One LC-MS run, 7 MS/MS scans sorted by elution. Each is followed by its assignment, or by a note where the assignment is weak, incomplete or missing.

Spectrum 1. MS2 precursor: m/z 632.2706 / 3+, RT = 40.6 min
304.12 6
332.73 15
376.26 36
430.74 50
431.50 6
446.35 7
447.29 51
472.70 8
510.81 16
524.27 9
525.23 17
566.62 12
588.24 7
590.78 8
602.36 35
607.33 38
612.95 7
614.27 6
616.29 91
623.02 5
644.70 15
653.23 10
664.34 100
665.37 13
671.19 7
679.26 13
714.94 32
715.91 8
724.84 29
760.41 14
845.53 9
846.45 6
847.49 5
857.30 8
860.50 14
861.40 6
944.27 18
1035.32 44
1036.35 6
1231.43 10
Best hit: [TMT6plex]-SC[Trioxidation]C[Carbamidomethyl]SC[Carbamidomethyl]C[Carbamidomethyl]PVGC[Carbamidomethyl]AK[TMT6plex]
Chance of being right: 85%
Elemental formula: C66[13C]8H125N19[15N]2O26S5
Error: -0.9 ppm
Measured neutral mass: 1893.790 Da
Stretches of unproven order: S1-S4
What each peak is: 664.34 [y4]; 616.29 [b8 2+]; 447.29 [y2]; 430.74 [y6 2+]; 1035.32 [b6]; 607.33 [y3]; 376.26 [y1]; 724.84 [b10 2+]; 510.81 [y7 2+]; 332.73 [y4 2+]; 644.70 [b9 2+]; 760.41 [b11 2+]; 860.50 [y6]; 665.37 [y4 M+1]; 566.62 [b7 2+]; 1231.43 [b8]; 857.30 [b5-H2O]; 590.78 [y8 2+]; 304.12 [y3 2+]; 1036.35 [b6 M+1]; 861.40 [y6 M+1]

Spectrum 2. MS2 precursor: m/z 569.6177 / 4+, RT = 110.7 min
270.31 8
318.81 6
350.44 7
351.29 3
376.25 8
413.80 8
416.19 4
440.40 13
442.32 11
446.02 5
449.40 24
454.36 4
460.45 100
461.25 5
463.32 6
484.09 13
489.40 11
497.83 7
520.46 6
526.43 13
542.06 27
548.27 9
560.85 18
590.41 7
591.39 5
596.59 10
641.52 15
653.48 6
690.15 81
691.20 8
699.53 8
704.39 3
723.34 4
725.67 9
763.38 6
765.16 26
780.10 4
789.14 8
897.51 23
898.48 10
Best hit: [TMT6plex]-IVPPW[Trp->Kynurenin]APPK[TMT6plex]QPILK[TMT6plex]
Chance of being right: 90%
Elemental formula: C102[13C]12H186N21[15N]3O23
Error: -0.9 ppm
Protein's organism: Homo sapiens
Measured neutral mass: 2274.442 Da
Stretches of unproven order: I1-V2, P4-W5, P8-Q10, P11-I12
What each peak is: 460.45 [y8 3+]; 690.15 [y8 2+]; 449.40 [b6 2+]; 897.51 [b6]; 641.52 [y7 2+]; 484.09 [y9 3+]; 489.40 [y2]; 442.32 [b2]; 898.48 [b6 M+1]; 725.67 [y9 2+]; 376.25 [y1]; 270.31 [b3 2+]; 699.53 [y4]; 789.14 [b10 2+]; 350.44 [y4 2+]; 497.83 [b7 2+]; 780.10 [b10-H2O 2+]

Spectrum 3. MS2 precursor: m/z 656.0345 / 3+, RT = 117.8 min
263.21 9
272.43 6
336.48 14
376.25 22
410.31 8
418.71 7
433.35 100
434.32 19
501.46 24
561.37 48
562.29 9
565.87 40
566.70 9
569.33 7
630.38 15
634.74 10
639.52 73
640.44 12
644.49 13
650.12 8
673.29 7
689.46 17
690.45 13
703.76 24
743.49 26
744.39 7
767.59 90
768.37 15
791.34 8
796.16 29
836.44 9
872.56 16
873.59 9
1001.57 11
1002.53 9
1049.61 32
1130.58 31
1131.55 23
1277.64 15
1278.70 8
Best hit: [TMT6plex]-ISSLLEEQ[Deamidated]FQQGK[TMT6plex]
Chance of being right: 95%
Elemental formula: C82[13C]8H146N18[15N]2O28
Error: -0.4 ppm
Protein's organism: Homo sapiens
Measured neutral mass: 1965.082 Da
Stretches of unproven order: I1-L4
What each peak is: 433.35 [y2]; 767.59 [b11 2+]; 639.52 [b9 2+]; 561.37 [y3]; 565.87 [b8 2+]; 1130.58 [b8]; 796.16 [b12 2+]; 743.49 [b5]; 501.46 [b7 2+]; 703.76 [b10 2+]; 1131.55 [b8 M+1]; 376.25 [y1]; 434.32 [y2 M+1]; 689.46 [y4]; 872.56 [b6]; 630.38 [b4]; 1277.64 [b9]; 1001.57 [b7]; 562.29 [y3 M+1]; 873.59 [b6 M+1]; 836.44 [y5]; 1002.53 [b7 M+1]; 1278.70 [b9 M+1]; 650.12 [p-H2O 3+]; 744.39 [b5 M+1]; 418.71 [y5 2+]

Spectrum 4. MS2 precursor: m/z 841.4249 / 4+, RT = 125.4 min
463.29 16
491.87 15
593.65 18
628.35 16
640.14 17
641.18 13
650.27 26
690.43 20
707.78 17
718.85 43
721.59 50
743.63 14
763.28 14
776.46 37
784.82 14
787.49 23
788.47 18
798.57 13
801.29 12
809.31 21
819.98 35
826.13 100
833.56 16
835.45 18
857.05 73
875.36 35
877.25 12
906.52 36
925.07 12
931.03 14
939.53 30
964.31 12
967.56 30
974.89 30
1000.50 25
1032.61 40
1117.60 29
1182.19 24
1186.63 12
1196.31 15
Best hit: [TMT6plex]-DLGLGDTVEGLDAQVVN[Deamidated]GYMIHDQESK[TMT6plex]
Chance of being right: 98%
Elemental formula: C139[13C]8H234N34[15N]2O51S
Error: -1.4 ppm
Protein's organism: Homo sapiens
Measured neutral mass: 3361.670 Da
Stretches of unproven order: D1-L4, G5-V8, Y19-I21, D23-E25, S26-K27
What each peak is: 826.13 [y12 2+]; 857.05 [b15 2+]; 718.85 [y10 2+]; 1032.61 [y16 2+]; 776.46 [y11 2+]; 906.52 [b16 2+]; 875.36 [y13 2+]; 974.89 [y15 2+]; 939.53 [y14 2+]; 1117.60 [y18 2+]; 1000.50 [b8]; 1182.19 [y19 2+]; 690.43 [y9 2+]; 835.45 [y5]; 463.29 [y2]; 628.35 [b4]; 1196.31 [b21 2+]; 743.63 [b13 2+]; 798.57 [b14-H2O 2+]; 964.31 [b17 2+]; 1186.63 [b10]

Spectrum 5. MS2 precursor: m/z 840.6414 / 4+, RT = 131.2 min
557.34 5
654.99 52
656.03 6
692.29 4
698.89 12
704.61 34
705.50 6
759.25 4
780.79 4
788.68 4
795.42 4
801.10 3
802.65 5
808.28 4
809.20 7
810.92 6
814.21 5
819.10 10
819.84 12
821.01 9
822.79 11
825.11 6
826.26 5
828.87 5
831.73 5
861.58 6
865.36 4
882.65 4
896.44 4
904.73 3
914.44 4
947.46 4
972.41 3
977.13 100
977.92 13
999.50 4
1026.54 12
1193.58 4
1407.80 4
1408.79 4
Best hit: [TMT6plex]-LQLNYLGNYVPN[Deamidated]GWTPEGGC[Carbamidomethyl]GFC[Carbamidomethyl]NQDR
Chance of being right: 75%
Measured neutral mass: 3358.536 Da
What each peak is: 977.13 [y17 2+]; 654.99 [b9 2+]; 704.61 [b10 2+]; 1026.54 [y18 2+]; 698.89 [y12 2+]; 861.58 [b5]; 557.34 [y9 2+]; 1407.80 [b10]; 1408.79 [b10 M+1]; 1193.58 [y21 2+]; 692.29 [y5]; 896.44 [y7]

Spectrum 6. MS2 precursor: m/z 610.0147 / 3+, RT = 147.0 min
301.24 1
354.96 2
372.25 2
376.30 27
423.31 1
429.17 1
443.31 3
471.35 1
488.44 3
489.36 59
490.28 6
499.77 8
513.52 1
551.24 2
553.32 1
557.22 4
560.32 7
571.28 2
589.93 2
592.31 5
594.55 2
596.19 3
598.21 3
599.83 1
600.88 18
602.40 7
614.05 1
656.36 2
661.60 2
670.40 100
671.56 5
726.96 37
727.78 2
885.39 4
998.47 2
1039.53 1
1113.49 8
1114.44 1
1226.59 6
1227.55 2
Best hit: [TMT6plex]-AAAQC[Trioxidation]YIDLIIK[TMT6plex]
Chance of being right: 85%
Elemental formula: C76[13C]8H140N16[15N]2O24S
Error: +0.3 ppm
Protein's organism: Homo sapiens
Measured neutral mass: 1827.022 Da
Stretches of unproven order: C5-Y6
What each peak is: 670.40 [b10 2+]; 489.36 [y2]; 726.96 [b11 2+]; 376.30 [y1]; 1113.49 [b8]; 499.77 [b7 2+]; 602.40 [y3]; 490.28 [y2 M+1]; 1226.59 [b9]; 557.22 [b8 2+]; 885.39 [b6]; 443.31 [b3]; 998.47 [b7]; 571.28 [b4]; 372.25 [b2]; 1227.55 [b9 M+1]; 1114.44 [b8 M+1]; 301.24 [b1]

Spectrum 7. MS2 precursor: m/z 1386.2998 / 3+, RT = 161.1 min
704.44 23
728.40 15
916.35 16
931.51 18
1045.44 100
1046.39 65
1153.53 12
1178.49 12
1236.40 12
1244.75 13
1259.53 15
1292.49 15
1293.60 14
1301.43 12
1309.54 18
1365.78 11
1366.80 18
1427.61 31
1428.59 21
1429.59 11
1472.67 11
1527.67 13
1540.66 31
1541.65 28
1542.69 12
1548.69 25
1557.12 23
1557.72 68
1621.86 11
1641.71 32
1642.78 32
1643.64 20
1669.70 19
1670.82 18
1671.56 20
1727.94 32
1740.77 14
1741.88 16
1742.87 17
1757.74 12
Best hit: [TMT6plex]-DNGPDGMEPEGVIESNW[Trp->Kynurenin]NEIVDSFDDMNLSESLLR
Chance of being right: 35%
Measured neutral mass: 4155.878 Da
What each peak is: 1045.44 [b8]; 1046.39 [b8 M+1]; 1642.78 [y14 M+1]; 1641.71 [y14]; 1540.66 [b13]; 1427.61 [b12]; 1541.65 [b13 M+1]; 704.44 [y6]; 1557.12 [y27 2+]; 1428.59 [b12 M+1]; 1669.70 [b14]; 1309.54 [y22 2+]; 931.51 [y8]; 1741.88 [y15 M+1]; 916.35 [b7]; 728.40 [b5]; 1292.49 [y11]; 1740.77 [y15]; 1293.60 [y11 M+1]; 1244.75 [y21 2+]; 1365.78 [y23 2+]

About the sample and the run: Derived from Homo sapiens. Enzyme: trypsin. Mass spectrometer Orbitrap Fusion Lumos, fragmentation CID. Fragment masses are of low resolution, good to about 0.5 m/z.